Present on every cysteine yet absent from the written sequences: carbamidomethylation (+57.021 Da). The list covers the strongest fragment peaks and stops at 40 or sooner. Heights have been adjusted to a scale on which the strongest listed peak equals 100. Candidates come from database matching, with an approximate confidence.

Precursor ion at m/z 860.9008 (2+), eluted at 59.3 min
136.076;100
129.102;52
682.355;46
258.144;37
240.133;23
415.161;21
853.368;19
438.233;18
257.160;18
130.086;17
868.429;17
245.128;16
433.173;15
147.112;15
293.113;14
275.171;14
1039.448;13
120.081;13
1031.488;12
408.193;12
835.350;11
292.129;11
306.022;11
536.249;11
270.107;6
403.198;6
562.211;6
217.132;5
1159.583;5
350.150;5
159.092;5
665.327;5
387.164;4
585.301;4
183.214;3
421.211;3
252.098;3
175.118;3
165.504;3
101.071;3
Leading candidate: AN(-nh3)TYEKYWPFYQK
Match probability: 0.70
Annotated peaks:
m/z 147.11: y1
m/z 275.17: y2
m/z 438.23: y3
m/z 585.30: y4
m/z 682.36: y5
m/z 868.43: y6
m/z 1031.49: y7
m/z 1159.58: y8
m/z 270.11: b3
m/z 433.17: b4
m/z 562.21: b5
m/z 853.37: b7
m/z 1039.45: b8
m/z 129.10: y1-18
m/z 130.09: y1-17
m/z 257.16: y2-18
m/z 258.14: y2-17
m/z 421.21: y3-17
m/z 665.33: y5-17
m/z 252.10: b3-18
m/z 415.16: b4-18
m/z 835.35: b7-18
m/z 217.13: PF-28 internal
m/z 245.13: PF internal
m/z 292.13: YQ internal
m/z 293.11: YE internal
m/z 350.15: YW internal
m/z 408.19: PFY internal
m/z 536.25: PFYQ internal
m/z 101.07: imm Q
m/z 120.08: imm F
m/z 136.08: imm Y
m/z 159.09: imm W

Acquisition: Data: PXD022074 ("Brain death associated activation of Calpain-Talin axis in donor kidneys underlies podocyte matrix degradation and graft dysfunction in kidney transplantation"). Taxon: Homo sapiens. Recorded for this sample: run type: fraction series; material: kidney cortex biopsy, pooled; fraction: gel slice 14. Protein digestion was performed with trypsin. Analysis was carried out on Q Exactive HF.